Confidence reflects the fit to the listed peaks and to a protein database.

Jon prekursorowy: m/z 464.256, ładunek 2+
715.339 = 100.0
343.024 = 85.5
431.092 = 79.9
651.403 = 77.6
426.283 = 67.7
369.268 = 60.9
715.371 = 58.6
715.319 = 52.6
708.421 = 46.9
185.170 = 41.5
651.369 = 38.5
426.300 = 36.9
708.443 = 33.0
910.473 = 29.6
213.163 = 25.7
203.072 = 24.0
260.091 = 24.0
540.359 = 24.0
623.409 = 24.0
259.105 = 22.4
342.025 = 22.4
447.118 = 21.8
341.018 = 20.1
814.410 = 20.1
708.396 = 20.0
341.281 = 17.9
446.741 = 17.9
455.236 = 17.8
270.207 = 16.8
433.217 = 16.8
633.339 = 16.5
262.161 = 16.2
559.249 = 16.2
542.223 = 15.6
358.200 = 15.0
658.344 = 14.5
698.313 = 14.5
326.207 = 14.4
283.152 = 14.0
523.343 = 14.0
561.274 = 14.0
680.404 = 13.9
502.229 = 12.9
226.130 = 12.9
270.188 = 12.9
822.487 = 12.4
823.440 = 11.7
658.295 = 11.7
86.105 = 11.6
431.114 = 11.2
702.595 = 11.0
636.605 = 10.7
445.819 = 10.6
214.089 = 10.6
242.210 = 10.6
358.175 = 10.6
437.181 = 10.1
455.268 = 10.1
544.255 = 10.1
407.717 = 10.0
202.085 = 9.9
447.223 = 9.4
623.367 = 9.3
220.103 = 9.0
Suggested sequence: IVGPQGNSR (99%)
Chemical formula: C38H66N14O13
Calculated mass: 926.4934 Da
Share of listed intensity explained: 22%
Bond coverage: 6 of 8
Peak annotations:
262.161 y2
433.217 y4
561.274 y5
658.344 y6
715.339 y7
358.175 y7++
814.410 y8
407.717 y8++
213.163 b2
270.188 b3
544.255 y5-NH3
698.313 y7-NH3
185.170 a2
455.236 precursor-H2O++
259.105 int(GNS)

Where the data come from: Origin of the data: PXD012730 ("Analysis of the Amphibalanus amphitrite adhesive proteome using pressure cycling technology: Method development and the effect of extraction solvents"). Taxonomy: Amphibalanus amphitrite. Experimental condition: material: adhesive (gummy glue). Cleaved with trypsin. The experiment used TripleTOF 5600 as its mass spectrometer.